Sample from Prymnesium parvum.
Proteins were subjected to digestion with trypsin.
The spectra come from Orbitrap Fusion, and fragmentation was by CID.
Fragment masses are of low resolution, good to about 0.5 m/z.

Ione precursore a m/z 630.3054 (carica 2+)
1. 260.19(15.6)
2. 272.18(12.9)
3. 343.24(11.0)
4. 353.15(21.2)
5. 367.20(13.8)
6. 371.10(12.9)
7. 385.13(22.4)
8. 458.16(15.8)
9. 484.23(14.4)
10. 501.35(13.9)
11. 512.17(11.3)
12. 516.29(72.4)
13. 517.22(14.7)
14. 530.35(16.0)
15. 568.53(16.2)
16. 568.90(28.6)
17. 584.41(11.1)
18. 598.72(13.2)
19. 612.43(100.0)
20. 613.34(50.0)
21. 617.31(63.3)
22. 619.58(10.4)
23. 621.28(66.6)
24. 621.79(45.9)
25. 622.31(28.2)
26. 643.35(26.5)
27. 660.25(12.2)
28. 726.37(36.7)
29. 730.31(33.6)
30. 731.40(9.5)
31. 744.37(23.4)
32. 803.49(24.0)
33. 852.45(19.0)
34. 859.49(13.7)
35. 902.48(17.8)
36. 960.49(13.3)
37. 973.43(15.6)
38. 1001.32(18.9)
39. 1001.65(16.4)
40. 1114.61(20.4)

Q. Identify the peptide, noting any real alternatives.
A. VAETELTPDER [near certain]

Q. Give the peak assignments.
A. y_4 = 516.29, precursor-H2O++ = 621.28, y_5 = 617.31, b_7-H2O = 726.37, y_6 = 730.31, b_6 = 643.35, b_7 = 744.37, b_5 = 530.35, y_4 13C = 517.22, y_7 = 859.49, y_8 = 960.49, a_3 = 272.18, b_5-H2O = 512.17, y_6 13C = 731.40

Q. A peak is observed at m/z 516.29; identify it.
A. Ion: y_4. m/z: 516.29. Corresponds to the last 4 residues (PDER), charge 1+.

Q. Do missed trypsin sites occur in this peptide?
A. It has none.

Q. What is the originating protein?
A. Methyltransferase type 11 domain-containing protein (AB1Y20_008035, A0AB34IVQ6), residues 443 to 453.

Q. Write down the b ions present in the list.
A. b5, b6 and b7.